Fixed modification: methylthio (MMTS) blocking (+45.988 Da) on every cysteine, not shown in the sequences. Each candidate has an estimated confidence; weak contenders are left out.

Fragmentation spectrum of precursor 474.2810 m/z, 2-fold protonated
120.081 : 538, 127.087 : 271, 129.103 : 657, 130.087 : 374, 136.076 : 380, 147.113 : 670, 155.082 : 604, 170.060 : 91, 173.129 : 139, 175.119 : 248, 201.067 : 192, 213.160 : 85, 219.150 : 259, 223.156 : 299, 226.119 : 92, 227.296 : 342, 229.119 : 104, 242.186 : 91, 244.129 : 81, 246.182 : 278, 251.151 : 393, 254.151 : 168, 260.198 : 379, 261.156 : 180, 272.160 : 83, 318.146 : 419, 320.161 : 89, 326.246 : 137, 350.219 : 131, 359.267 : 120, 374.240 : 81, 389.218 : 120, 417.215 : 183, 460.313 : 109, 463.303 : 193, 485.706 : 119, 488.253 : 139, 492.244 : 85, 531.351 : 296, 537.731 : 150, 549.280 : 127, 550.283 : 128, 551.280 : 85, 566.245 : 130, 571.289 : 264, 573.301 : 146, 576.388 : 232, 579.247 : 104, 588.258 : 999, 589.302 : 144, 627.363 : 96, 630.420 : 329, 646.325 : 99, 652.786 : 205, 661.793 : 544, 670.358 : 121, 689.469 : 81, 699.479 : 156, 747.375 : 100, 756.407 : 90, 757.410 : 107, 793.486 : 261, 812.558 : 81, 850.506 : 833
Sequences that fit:
1. PGYVATVLK (99%)
PTMs: none
Elemental formula: C45H74N10O12
Calculated mass: 946.5488 Da
Precursor mass error: -1.4 ppm
Matched intensity: 48%
Backbone bonds with an ion: 8 of 8
Precursor neutral mass: 946.547 Da
Ion assignments: 127.09 -> a2 | 129.10 -> y1-H2O | 130.09 -> y1-NH3 | 136.08 -> immonium Y | 147.11 -> y1 | 155.08 -> b2 | 242.19 -> y2-H2O | 254.15 -> internal-VAT-H2O | 260.20 -> y2 | 272.16 -> internal-VAT | 318.15 -> b3 | 320.16 -> internal-GYV | 359.27 -> y3 | 389.22 -> a4 | 417.22 -> b4 | 460.31 -> y4 | 488.25 -> b5 | 531.35 -> y5 | 571.29 -> b6-H2O | 589.30 -> b6 | 630.42 -> y6 | 670.36 -> b7-H2O | 793.49 -> y7 | 850.51 -> y8

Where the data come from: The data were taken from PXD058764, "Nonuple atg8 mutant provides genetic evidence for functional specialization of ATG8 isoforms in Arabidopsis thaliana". organism=Arabidopsis thaliana. Protease used: trypsin. Setup: Orbitrap Exploris 480, HCD.